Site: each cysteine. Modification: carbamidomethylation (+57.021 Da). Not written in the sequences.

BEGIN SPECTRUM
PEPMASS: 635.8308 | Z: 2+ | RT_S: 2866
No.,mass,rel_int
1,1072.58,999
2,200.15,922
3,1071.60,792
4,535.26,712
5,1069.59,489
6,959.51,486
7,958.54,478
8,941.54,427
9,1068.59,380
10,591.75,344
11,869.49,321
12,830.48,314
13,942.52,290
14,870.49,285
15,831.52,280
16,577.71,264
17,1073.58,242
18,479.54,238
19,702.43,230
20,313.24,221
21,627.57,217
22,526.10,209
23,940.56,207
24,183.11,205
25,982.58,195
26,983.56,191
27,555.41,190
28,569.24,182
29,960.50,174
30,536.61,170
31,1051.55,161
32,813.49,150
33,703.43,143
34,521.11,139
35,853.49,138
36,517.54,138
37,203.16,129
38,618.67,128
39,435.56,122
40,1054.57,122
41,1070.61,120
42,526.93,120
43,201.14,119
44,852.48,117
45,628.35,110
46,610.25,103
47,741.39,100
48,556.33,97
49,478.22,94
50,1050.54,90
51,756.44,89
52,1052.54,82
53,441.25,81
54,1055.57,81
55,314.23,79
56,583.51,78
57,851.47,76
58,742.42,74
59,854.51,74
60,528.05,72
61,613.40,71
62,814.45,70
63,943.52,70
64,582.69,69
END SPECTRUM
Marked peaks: 203.16 [y2 +IA], 555.41 [y5 +HSQ], 702.43 [y6 +F], 830.48 [y7 +Q], 958.54 [y8 +Q], 1071.60 [y9 +I], 536.61 [y9^2+], 200.15 [b2 +AQ], 313.24 [b3 +I], 441.25 [b4 +Q], 569.24 [b5 +Q], 853.49 [b7 +FH], 940.56 [b8 +S], 1068.59 [b9 +Q], 813.49 [y7-NH3], 941.54 [y8-NH3], 1054.57 [y9-NH3], 183.11 [b2-NH3], 1050.54 [b9-H2O], 1051.55 [b9-NH3], 814.45 [y7-NH3 iso1], 854.51 [b7 iso1], 942.52 [y8-NH3 iso1], 1052.54 [b9-NH3 iso1], 1055.57 [y9-NH3 iso1]
Candidate: AQIQQFHSQIA (confidence 0.99)
Modified residues: none
Calculated mass: 1269.6466 Da
Share of listed intensity explained: 44%
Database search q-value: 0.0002
Protein's organism: Homo sapiens
Cleavage: one end was not made by the enzyme

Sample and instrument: Taxonomy: Homo sapiens. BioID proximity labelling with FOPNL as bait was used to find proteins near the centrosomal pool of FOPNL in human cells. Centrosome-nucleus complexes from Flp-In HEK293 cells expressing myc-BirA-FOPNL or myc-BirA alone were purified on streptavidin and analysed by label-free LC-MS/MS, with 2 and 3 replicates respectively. Sample details: strain: HEK293 Flp-In T-REx; material: centrosome-nucleus complexes; extract: streptavidin pull-down (BioID). Protein cleavage by trypsin. The fragmentation method was CID, and the measurements were made on Orbitrap Fusion. Low-resolution MS/MS; allow 0.5 m/z on fragment masses.